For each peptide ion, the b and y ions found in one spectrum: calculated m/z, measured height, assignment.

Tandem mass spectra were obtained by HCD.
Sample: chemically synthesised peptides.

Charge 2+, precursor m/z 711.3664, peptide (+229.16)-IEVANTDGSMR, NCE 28
175.119: 16 y1
306.159: 2 y2
343.254: 24 b1
450.213: 100 y4
472.297: 23 b2
565.240: 2 y5
571.365: 14 b3
642.402: 9 b4
666.288: 2 y6
756.445: 6 b5
780.331: 5 y7
851.368: 8 y8
857.493: 2 b6
950.436: 10 y9
972.520: 40 b7
1029.541: 3 b8
1079.479: 13 y10
1116.573: 5 b9

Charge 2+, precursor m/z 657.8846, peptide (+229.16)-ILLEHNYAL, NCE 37
203.139: 2 y2
343.254: 9 b1
418.266: 92 b5^2
456.338: 15 b2
475.287: 100 b6^2
556.819: 11 b7^2
569.422: 16 b3
592.337: 3 b8^2
698.465: 55 b4
835.524: 5 b5

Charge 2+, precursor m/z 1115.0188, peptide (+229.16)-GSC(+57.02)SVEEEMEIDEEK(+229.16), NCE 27
287.192: 13 b1
376.276: 52 y1
505.318: 22 y2
534.254: 22 b3
634.361: 100 y3
720.355: 37 b5
749.388: 33 y4
849.397: 30 b6
862.472: 29 y5
978.440: 28 b7
991.515: 17 y6
1107.483: 33 b8
1122.555: 16 y7
1251.598: 12 y8
1367.566: 14 b10
1480.650: 12 b11
1595.677: 16 b12

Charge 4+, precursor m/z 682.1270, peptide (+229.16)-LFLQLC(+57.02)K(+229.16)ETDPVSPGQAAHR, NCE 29
175.119: 12 y1
343.254: 8 b1
368.696: 50 y7^2
383.215: 4 y3
412.212: 23 y8^2
454.252: 12 y4
490.323: 15 b2
510.273: 8 y10^2
582.311: 8 y5
603.407: 19 b3
639.332: 23 y6
681.423: 15 b7^2
731.465: 27 b4
736.385: 69 y7
745.944: 12 b8^2
796.468: 12 b9^2
823.417: 54 y8
844.549: 8 b5
853.981: 100 b10^2
902.508: 8 b11^2
952.042: 27 b12^2
995.558: 12 b13^2
1019.538: 8 y10

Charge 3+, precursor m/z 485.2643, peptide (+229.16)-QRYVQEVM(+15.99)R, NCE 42
175.119: 100 y1
257.669: 36 b2^2
322.154: 3 y2
339.200: 10 b3^2
358.229: 40 b1
388.734: 18 b4^2
421.223: 3 y3
452.764: 44 b5^2
514.330: 4 b2
517.285: 53 b6^2
566.819: 6 b7^2
677.393: 3 b3
776.462: 7 b4
904.520: 6 b5
1033.563: 8 b6

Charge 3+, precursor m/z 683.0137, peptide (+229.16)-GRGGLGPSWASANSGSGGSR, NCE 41
175.119: 41 y1
222.150: 3 b2^2
262.151: 4 y2
279.172: 9 b4^2
287.192: 3 b1
319.172: 5 y3
335.714: 6 b5^2
364.224: 27 b6^2
376.194: 19 y4
412.751: 24 b7^2
443.293: 7 b2
456.267: 73 b8^2
463.226: 18 y5
520.247: 40 y6
549.306: 74 b9^2
557.336: 5 b4
584.825: 64 b10^2
607.279: 57 y7
628.341: 57 b11^2
663.859: 17 b12^2
670.420: 7 b5
720.881: 20 b13^2
721.322: 52 y8
727.441: 27 b6
774.363: 4 y17^2
792.359: 46 y9
792.908: 4 b15^2
824.494: 4 b7
836.424: 3 b16^2
879.391: 100 y10
911.526: 31 b8
936.961: 11 b19^2
950.429: 68 y11
1097.605: 6 b9
1136.508: 11 y12
1223.540: 9 y13
1320.593: 4 y14
1377.614: 4 y15

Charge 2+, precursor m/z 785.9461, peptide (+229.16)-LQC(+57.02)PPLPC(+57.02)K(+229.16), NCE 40
343.254: 60 b1
376.276: 31 y1
470.778: 6 y6^2
471.313: 58 b2
536.306: 12 y2
631.344: 37 b3
633.359: 100 y3
728.396: 7 b4
746.443: 7 y4
825.449: 2 b5
843.496: 12 y5
938.533: 5 b6
940.549: 21 y6
1100.579: 1 y7